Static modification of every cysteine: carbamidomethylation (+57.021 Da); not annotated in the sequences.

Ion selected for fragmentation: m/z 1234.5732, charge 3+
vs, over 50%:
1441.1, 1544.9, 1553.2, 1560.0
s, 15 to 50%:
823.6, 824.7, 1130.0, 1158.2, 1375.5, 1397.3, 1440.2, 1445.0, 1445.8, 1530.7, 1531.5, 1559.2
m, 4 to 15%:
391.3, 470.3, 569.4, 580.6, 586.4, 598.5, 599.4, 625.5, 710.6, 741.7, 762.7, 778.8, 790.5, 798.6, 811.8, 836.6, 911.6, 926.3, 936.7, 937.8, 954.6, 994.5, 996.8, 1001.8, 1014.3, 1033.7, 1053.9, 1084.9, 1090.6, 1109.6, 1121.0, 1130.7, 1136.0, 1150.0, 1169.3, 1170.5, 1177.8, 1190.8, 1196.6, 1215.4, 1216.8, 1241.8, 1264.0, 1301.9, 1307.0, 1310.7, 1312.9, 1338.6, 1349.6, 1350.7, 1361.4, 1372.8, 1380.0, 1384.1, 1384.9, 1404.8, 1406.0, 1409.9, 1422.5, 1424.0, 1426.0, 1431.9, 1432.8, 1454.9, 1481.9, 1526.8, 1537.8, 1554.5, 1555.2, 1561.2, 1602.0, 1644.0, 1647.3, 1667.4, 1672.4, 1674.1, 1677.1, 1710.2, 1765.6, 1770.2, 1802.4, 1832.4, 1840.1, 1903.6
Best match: TGDSGPAGP(ox)P(ox)GPPGPP(ox)GP(ox)PGPPSGGYDFSFLPQPPQEK
Conf.: very low, 10%
Runners-up: TGDSGPAGP(ox)P(ox)GPPGP(ox)PGPP(ox)GPPSGGYDFSFLPQPPQEK [very low, 10%]; TGDSGPAGP(ox)P(ox)GPP(ox)GPPGP(ox)PGPPSGGYDFSFLPQPPQEK [very low, 5%]
The doubt is over which residue is modified.
Ion assignments for the first candidate:
1530.7 → y30++
1130.0 → y21++
823.6 → y7
1559.2 → y31++
1158.2 → y22++
1440.2 → b31++
1445.0 → b17
824.7 → y7 iso1
1053.9 → b25++
1170.5 → y10
598.5 → y5
936.7 → y8
1380.0 → y27-H2O++
625.5 → b8-H2O
1177.8 → b14
586.4 → b7
798.6 → y13++

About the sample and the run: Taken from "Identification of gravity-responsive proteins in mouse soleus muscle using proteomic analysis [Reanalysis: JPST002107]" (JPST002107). Species of origin: Mus musculus. Sample conditions: strain: C57BL/6J; material: soleus muscle; treatment: hypergravity. Protease: trypsin. Instrument of acquisition: LTQ Orbitrap Elite. Fragment tolerance: 0.5 m/z.